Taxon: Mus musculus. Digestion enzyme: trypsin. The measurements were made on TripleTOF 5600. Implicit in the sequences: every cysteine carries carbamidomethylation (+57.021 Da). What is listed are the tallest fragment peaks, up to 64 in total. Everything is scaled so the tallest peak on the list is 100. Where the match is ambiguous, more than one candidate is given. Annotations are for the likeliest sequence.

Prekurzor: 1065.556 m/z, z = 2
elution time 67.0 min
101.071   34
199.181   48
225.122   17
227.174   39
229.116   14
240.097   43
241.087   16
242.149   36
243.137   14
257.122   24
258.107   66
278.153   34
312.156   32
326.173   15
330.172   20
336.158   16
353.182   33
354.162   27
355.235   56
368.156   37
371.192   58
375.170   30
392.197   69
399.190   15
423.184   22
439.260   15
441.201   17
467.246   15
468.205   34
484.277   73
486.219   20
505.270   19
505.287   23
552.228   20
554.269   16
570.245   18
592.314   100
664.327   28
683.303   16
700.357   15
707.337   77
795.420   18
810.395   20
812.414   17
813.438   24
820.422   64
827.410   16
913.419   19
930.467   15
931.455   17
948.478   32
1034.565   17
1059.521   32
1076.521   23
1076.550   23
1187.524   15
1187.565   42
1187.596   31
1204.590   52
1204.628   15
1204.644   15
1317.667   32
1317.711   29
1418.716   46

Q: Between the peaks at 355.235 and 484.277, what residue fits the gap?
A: Difference 129.042, in line with glutamate (E) (residue mass 129.043).

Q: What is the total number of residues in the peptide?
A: Length: 18 residues.

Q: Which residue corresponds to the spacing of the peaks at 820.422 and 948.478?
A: Gap of 128.056 observed, consistent with residue mass 128.059 for glutamine (Q).

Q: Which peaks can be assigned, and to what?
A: {"Imm-Q": 101.07, "a2+": 199.18, "b2+": 227.17, "int(QE-H2O)": 240.10, "int(LQ)": 242.15, "int(QQ)": 257.12, "int(QE)": 258.11, "y2+": 278.15, "int(LQE-H2O)": 353.18, "b3+": 355.24, "int(LQE)": 371.19, "y3-NH3+": 375.17, "y3+": 392.20, "b4-NH3+": 467.25, "b4+": 484.28, "int(QELD)": 486.22, "y4+": 505.29, "y5+": 592.31, "y6+": 707.34, "b7-H2O+": 795.42, "b7+": 813.44, "y7+": 820.42, "y8-H2O+": 930.47, "y8-NH3+": 931.46, "y8+": 948.48, "y9-NH3+": 1059.52, "y9+": 1076.55, "y10-NH3+": 1187.57, "y10+": 1204.59, "y11+": 1317.67, "y12+": 1418.72}

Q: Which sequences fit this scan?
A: LLQELDTLQQQLDSLNMK
Conf.: confident, 99%

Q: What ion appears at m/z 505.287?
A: What appears at m/z 505.287 is y4+, namely the last 4 residues (LNMK), charge 1+.